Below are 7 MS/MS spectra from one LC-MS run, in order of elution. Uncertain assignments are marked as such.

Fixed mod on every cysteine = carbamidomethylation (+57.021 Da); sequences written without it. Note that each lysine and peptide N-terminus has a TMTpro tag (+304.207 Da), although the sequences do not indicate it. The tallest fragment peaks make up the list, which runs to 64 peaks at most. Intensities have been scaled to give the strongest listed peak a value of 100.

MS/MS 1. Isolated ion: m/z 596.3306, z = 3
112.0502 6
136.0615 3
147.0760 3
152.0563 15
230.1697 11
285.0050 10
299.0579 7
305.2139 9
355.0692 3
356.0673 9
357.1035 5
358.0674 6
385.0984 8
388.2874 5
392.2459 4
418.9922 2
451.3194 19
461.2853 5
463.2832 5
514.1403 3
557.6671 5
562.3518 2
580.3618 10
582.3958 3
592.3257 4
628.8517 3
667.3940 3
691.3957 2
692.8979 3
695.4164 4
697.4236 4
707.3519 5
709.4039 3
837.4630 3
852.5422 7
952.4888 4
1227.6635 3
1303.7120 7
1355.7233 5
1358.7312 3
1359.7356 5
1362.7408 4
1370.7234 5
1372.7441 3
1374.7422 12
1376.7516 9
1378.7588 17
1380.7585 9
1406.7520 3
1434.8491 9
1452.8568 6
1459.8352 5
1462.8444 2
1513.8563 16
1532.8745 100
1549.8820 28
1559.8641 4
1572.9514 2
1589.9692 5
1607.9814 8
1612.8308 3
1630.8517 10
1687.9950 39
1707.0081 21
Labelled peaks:
  305.2139 intact tag
  451.3194 y1
  461.2853 b3-H3PO4^2
  562.3518 y2-H2O
  580.3618 y2
  667.3940 y3
  837.4630 y5-H3PO4
  852.5422 b2
  952.4888 y6-H3PO4
Call: KDS[Phospho]TSEK - 85%
Calculated mass: 1785.9695 Da
Backbone bonds with an ion: 4 of 6
Order not shown by the fragments: K1-D2, S3-T4

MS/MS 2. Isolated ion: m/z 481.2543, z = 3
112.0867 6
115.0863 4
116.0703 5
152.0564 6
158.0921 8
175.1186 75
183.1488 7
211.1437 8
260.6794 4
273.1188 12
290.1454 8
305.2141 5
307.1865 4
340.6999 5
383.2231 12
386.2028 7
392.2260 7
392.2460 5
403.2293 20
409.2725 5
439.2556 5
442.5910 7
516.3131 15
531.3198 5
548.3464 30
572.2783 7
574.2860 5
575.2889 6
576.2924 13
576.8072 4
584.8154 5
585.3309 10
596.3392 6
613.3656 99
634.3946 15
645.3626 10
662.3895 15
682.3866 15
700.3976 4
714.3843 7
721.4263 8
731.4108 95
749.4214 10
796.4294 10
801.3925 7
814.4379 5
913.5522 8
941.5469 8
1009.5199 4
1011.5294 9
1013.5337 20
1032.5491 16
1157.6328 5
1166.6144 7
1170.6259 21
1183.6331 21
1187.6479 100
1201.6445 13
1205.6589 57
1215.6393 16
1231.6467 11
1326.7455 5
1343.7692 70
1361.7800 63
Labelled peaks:
  112.0867 immonium R-NH3
  158.0921 y1-NH3
  175.1186 y1
  183.1488 int. PL-CO
  211.1437 int. PL
  273.1188 y2-NH3
  290.1454 y2
  305.2141 intact tag
  307.1865 y5^2
  386.2028 y3-NH3
  392.2460 b1
  403.2293 y3
  439.2556 int. PLLD
  516.3131 y4
  531.3198 b2-NH3
  548.3464 b2
  576.8072 b7^2
  585.3309 b8-H3PO4^2
  596.3392 y5-NH3
  613.3656 y5
  634.3946 a3
  645.3626 b3-NH3
  662.3895 b3
  682.3866 y6-H3PO4
  731.4108 b4-H3PO4
  796.4294 y7-H3PO4
  941.5469 b6-H3PO4
Call: SRNS[Phospho]PLLDR - 99%
Calculated mass: 1440.7411 Da
Backbone bonds with an ion: 8 of 8
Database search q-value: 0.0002
Order not shown by the fragments: none

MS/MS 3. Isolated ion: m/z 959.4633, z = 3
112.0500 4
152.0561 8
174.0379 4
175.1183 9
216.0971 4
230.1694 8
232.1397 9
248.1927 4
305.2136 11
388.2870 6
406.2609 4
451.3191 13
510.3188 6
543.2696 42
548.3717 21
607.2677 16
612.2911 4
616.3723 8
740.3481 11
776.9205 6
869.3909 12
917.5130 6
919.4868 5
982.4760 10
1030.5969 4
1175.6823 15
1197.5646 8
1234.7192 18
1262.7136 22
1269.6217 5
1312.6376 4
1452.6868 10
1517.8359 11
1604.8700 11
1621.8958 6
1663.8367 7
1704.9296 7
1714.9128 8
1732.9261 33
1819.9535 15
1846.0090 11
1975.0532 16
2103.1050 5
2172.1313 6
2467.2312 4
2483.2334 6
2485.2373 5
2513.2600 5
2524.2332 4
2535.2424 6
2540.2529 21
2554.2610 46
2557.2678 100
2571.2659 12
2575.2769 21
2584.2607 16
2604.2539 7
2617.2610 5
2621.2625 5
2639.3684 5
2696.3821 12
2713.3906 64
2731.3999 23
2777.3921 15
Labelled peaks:
  175.1183 y1
  232.1397 y2
  305.2136 intact tag
  406.2609 b1
  543.2696 y5-CH4SO
  607.2677 y5
  616.3723 b3-NH3
  917.5130 b6-NH3
  1030.5969 b7-NH3
  1175.6823 b8
  1234.7192 a9
  1262.7136 b9
  1517.8359 b12
  1604.8700 b13
  1704.9296 a14
  1714.9128 b14-H2O
  1732.9261 b14
  1846.0090 b15
  1975.0532 b16
  2103.1050 b17
  2172.1313 b18-H3PO4
Call: TARPFGIQSPGTSQIEQS[Phospho]PMM[Oxidation]GR - 60%; or TARPFGIQSPGTSQIEQS[Phospho]PM[Oxidation]MGR - 40%
The peaks do not settle the modification site.

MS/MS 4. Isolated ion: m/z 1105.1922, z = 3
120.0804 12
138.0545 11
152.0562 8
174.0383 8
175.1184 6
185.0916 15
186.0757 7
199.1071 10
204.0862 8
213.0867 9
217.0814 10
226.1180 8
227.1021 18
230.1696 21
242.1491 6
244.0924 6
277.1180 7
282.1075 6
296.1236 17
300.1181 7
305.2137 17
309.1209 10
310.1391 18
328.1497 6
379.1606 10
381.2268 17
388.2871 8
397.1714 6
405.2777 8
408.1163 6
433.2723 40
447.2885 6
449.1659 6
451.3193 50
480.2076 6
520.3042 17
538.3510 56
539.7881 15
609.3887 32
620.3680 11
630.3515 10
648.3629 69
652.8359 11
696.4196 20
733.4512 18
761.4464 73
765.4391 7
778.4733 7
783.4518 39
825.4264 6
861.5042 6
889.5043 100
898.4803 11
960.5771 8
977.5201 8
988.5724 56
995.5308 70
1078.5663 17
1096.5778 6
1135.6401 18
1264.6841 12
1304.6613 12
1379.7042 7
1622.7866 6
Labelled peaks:
  120.0804 immonium F
  185.0916 int. SP
  199.1071 int. PE-CO
  213.0867 int. PD
  217.0814 int. DT
  227.1021 int. PE
  242.1491 int. QI
  244.0924 int. DGA
  277.1180 int. FE
  282.1075 int. PDS-H2O
  300.1181 int. PDS
  305.2137 intact tag
  405.2777 a1
  408.1163 int. PET[Phospho]
  433.2723 b1
  449.1659 int. FEDG
  451.3193 y1
  520.3042 b2
  538.3510 y2
  539.7881 y8-H3PO4^2
  609.3887 y3
  620.3680 a3
  630.3515 b3-H2O
  648.3629 b3
  652.8359 y10-H3PO4^2
  696.4196 y4
  733.4512 a4
  761.4464 b4
  765.4391 y5-H2O
  783.4518 y5
  861.5042 a5
  889.5043 b5
  898.4803 y6
  960.5771 a6
  977.5201 y7-H2O
  988.5724 b6
  995.5308 y7
  1078.5663 y8-H3PO4
  1135.6401 b7
  1264.6841 b8
  1304.6613 y10-H3PO4
  1379.7042 b9
  1622.7866 b12
Call: QSQIQVFEDGADTTSPET[Phospho]PDSSASK - 98%
Calculated mass: 3312.5532 Da
Backbone bonds with an ion: 17 of 24
Order not shown by the fragments: G10-D12, T13-T18

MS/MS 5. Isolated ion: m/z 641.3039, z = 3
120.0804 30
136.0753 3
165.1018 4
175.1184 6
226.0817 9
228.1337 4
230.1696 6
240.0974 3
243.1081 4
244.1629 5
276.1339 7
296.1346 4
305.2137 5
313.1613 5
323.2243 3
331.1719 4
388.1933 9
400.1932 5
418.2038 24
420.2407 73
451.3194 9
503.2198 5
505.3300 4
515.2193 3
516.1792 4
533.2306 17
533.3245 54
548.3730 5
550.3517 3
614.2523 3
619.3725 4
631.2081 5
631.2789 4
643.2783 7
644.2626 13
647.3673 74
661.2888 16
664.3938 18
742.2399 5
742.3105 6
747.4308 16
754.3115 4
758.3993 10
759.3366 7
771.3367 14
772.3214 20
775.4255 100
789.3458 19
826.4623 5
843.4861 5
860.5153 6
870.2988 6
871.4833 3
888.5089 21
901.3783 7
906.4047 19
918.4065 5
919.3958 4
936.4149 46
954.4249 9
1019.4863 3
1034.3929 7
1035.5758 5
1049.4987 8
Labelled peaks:
  120.0804 immonium F
  175.1184 y1
  228.1337 int. LN
  243.1081 int. NQ
  276.1339 int. FQ
  305.2137 intact tag
  331.1719 y3-H3PO4
  418.2038 y4-H3PO4
  420.2407 b1
  505.3300 a2
  516.1792 y4
  533.2306 y5-H3PO4
  533.3245 b2
  619.3725 a3
  631.2081 y5
  647.3673 b3
  661.2888 y6-H3PO4
  742.2399 y6-NH3
  747.4308 a4
  758.3993 b4-NH3
  775.4255 b4
  789.3458 y7-H3PO4
  860.5153 a5
  870.2988 y7-NH3
  871.4833 b5-NH3
  888.5089 b5
  936.4149 y8-H3PO4
  1034.3929 y8
  1035.5758 b6
  1049.4987 y9-H3PO4
Call: DLNQLFQQDSSS[Phospho]R - 45%; or DLNQLFQQDSS[Phospho]SR - 35%; or DLNQLFQQDS[Phospho]SSR - 15%
The peaks do not settle the modification site.

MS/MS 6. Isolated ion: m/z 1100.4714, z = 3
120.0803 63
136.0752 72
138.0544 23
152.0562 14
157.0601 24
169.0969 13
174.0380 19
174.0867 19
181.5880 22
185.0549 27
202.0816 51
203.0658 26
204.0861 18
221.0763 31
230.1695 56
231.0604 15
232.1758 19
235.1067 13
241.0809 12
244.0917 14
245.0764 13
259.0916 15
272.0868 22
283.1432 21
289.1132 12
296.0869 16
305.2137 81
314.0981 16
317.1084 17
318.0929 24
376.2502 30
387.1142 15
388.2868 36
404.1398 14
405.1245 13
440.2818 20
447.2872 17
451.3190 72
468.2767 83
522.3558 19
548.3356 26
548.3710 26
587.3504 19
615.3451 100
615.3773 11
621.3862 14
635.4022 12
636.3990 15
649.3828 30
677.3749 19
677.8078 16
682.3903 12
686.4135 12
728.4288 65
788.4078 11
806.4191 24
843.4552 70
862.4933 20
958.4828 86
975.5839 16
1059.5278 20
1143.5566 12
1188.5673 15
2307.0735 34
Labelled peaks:
  120.0803 immonium F
  136.0752 immonium Y
  174.0867 int. SN-CO
  202.0816 int. SN
  203.0658 y2-H2O
  221.0763 y2
  231.0604 int. DD
  235.1067 int. FS
  241.0809 int. EE-H2O
  245.0764 int. DE
  259.0916 int. EE
  289.1132 int. SNS
  305.2137 intact tag
  317.1084 y3-H2O
  318.0929 y3-NH3
  404.1398 y4-H2O
  405.1245 y4-NH3
  440.2818 a1
  468.2767 b1
  548.3356 int. KD
  587.3504 a2
  615.3451 b2
  677.3749 int. EKD
  728.4288 b3
  806.4191 int. EEKD
  843.4552 b4
  958.4828 b5
  1059.5278 b6
  1188.5673 b7
  2307.0735 b14-H3PO4
Call: YFIDDTES[Phospho]DEEEKDYYFSNSD - 75%; or YFIDDTESDEEEKDYY[Phospho]FSNSD - 5%
The peaks do not settle the modification site.

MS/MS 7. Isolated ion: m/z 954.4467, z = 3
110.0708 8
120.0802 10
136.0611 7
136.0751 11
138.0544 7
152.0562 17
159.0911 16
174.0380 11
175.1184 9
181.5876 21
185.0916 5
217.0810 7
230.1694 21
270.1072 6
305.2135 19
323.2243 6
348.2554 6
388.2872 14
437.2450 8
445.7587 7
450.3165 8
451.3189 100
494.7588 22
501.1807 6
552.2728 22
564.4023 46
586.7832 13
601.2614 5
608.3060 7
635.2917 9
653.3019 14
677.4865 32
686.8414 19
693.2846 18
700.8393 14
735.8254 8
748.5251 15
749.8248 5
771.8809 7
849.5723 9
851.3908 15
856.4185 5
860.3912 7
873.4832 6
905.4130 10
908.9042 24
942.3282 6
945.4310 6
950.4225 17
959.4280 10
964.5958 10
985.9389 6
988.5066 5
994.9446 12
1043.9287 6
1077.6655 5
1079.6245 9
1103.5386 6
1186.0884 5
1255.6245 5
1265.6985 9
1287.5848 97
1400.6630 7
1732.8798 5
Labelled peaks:
  159.0911 immonium W
  305.2135 intact tag
  437.2450 b6-H3PO4^2
  451.3189 y1
  494.7588 b7-H3PO4^2
  552.2728 b8-H3PO4^2
  564.4023 y2
  601.2614 b8^2
  677.4865 y3
  693.2846 b10-H3PO4^2
  748.5251 y4
  749.8248 b11-H3PO4^2
  849.5723 y5
  873.4832 b6-H3PO4
  964.5958 y6
  988.5066 b7-H3PO4
  1043.9287 b16-H3PO4^2
  1079.6245 y7
  1103.5386 b8-H3PO4
  1265.6985 y8
Call: RGTGQS[Phospho]DDS[Phospho]DIWDDTALIK - 85%; or RGT[Phospho]GQSDDS[Phospho]DIWDDTALIK - 10%
The peaks do not settle the modification site.
Calculated mass: 2860.3178 Da
Backbone bonds with an ion: 9 of 18
Order not shown by the fragments: R1-D8, S9-I11

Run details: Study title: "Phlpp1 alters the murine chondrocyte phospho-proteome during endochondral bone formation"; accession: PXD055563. Organism of origin: Mus musculus. Cell lysis in SDS/TEAB, S-trap trypsin digestion, TMTpro labelling, basic pH fractionation into 12 concatenated fractions; part analysed as total proteome, rest Fe-NTA phosphopeptide enriched; nanoLC C18 120 min gradient, Orbitrap Eclipse DDA. Conditions of this sample: material: chondrocytes; extract: phosphopeptide enriched (Fe-NTA); fraction: 01. The proteins had been digested by trypsin.